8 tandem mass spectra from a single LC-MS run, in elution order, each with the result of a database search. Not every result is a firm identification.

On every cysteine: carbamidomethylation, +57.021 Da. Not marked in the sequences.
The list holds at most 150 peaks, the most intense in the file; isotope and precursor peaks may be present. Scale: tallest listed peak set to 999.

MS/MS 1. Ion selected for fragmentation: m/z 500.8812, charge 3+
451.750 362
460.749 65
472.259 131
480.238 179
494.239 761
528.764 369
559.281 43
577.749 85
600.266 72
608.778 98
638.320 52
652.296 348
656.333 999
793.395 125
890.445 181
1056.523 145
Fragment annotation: 559.281 [y5] | 656.333 [y6] | 793.395 [y7] | 890.445 [y8] | 577.749 [y10²⁺] | 638.320 [y6-H2O] | 480.238 [y9-H3PO4²⁺] | 1056.523 [y10-H3PO4] | 528.764 [y10-H3PO4²⁺] | 608.778 [y11-H3PO4²⁺] | 652.296 [y12-H3PO4²⁺]
Best match: VSCPS(ph)PHPSPEAR
Est. probability: 99%
Alternative assignments: -
Modifications: phosphorylation on S5; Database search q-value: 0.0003

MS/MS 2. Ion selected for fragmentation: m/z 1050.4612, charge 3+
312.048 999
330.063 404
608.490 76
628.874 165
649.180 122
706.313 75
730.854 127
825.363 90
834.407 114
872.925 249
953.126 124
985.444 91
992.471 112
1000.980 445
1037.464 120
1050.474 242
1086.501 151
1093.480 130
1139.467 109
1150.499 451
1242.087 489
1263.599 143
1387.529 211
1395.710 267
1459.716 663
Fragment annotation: 706.313 [y6] | 834.407 [y7] | 1093.480 [y10] | 1150.499 [y11] | 1263.599 [y12] | 1459.716 [y14] | 872.925 [y17²⁺] | 1242.087 [y26²⁺] | 1086.501 [y11-CH4SO] | 1395.710 [y14-CH4SO] | 649.180 [b6-H2O] | 1387.529 [b15-H2O]
Best match: SHMSGS(ph)PGPGGSNTAPSTPVIGGSDKPGM(ox)EEK
Est. probability: 40%
Alternative assignments: SHMS(ph)GSPGPGGSNTAPSTPVIGGSDKPGM(ox)EEK - 35%; S(ph)HMSGSPGPGGSNTAPSTPVIGGSDKPGM(ox)EEK - 15%

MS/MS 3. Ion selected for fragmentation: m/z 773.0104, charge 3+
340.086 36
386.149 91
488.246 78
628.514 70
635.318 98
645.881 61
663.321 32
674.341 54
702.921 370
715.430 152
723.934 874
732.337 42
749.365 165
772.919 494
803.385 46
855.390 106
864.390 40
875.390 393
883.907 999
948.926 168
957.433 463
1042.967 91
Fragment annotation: no assignments
Best match: unidentified

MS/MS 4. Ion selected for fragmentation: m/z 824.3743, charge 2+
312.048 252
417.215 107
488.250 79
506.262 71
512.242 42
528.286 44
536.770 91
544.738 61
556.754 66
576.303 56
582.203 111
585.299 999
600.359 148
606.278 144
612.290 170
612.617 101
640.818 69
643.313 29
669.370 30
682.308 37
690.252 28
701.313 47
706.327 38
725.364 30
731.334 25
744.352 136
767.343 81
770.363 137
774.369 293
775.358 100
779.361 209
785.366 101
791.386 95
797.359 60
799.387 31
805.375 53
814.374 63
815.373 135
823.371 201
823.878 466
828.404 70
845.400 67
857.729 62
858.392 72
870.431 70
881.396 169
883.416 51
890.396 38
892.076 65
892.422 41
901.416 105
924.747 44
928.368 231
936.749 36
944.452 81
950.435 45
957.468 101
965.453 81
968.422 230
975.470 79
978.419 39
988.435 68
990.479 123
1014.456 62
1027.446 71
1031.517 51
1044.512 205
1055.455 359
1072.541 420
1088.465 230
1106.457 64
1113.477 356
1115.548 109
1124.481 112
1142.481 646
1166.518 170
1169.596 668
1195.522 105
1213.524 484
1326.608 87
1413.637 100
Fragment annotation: 968.422 [y8] | 1055.455 [y9] | 1142.481 [y10] | 1213.524 [y11] | 1326.608 [y12] | 1413.637 [y13] | 506.262 [b5] | 881.396 [b9] | 669.370 [y6-H3PO4] | 957.468 [y9-H3PO4] | 1044.512 [y10-H3PO4] | 1124.481 [y10-H2O] | 1115.548 [y11-H3PO4] | 1195.522 [y11-H2O] | 417.215 [b4-H2O] | 488.250 [b5-H2O] | 815.373 [parent-H2O²⁺]
Best match: SFSLASSSNS(ph)PISQR
Est. probability: 80%
Alternative assignments: SFSLASSSNSPIS(ph)QR - 15%

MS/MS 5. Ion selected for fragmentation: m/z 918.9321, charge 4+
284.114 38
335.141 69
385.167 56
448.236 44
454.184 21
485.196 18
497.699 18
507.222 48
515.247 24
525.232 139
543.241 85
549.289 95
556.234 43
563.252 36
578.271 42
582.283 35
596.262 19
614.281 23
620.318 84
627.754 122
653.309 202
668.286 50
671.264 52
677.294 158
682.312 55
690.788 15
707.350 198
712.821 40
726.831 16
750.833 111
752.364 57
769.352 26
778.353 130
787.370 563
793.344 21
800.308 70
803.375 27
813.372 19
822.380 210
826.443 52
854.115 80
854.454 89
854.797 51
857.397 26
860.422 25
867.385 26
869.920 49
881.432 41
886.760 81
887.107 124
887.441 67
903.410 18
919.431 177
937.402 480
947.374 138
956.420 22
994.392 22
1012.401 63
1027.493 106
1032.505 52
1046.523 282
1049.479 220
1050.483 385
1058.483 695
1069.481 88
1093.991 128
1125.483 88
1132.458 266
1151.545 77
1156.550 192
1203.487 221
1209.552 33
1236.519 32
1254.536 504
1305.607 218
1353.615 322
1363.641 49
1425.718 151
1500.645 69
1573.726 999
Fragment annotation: no assignments
Best match: none found

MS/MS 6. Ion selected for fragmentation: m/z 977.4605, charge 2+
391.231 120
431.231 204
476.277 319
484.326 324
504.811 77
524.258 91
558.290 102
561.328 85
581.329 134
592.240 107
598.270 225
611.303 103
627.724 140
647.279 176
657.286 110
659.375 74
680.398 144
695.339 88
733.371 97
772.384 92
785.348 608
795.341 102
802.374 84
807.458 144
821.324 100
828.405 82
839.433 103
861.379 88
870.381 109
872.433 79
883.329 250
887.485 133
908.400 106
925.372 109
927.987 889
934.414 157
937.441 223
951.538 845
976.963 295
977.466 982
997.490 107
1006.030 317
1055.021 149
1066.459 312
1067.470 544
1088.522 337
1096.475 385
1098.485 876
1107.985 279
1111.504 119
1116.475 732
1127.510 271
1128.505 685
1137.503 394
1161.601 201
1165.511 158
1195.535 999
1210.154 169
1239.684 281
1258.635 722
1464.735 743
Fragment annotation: no assignments
Best match: no confident match

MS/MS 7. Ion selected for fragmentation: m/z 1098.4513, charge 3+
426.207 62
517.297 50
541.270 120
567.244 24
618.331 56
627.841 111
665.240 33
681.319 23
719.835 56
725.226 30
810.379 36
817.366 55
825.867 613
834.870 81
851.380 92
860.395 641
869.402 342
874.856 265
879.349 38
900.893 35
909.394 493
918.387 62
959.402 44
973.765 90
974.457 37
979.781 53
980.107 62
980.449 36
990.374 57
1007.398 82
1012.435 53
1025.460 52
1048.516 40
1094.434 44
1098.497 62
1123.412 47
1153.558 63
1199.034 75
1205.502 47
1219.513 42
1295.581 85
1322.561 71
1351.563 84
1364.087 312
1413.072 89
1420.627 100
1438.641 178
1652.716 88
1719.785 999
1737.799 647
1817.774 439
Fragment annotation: no assignments
Best match: none found

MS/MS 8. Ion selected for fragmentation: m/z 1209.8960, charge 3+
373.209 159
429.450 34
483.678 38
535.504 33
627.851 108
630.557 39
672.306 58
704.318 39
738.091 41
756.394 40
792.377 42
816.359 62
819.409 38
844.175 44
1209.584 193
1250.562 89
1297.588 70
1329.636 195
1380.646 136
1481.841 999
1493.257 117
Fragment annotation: no assignments
Best match: unknown

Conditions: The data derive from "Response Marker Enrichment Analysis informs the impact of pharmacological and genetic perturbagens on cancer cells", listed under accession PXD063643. Species: Homo sapiens. Conditions of this sample: strain: P31/FUJ; material: acute myeloid leukaemia cell line cells; health: acute myeloid leukaemia; treatment: cytarabine; dose: 2 µM; time: 6 h; extract: phosphopeptide enrichment (TiO2). The sample was digested using trypsin. Measured on Q Exactive.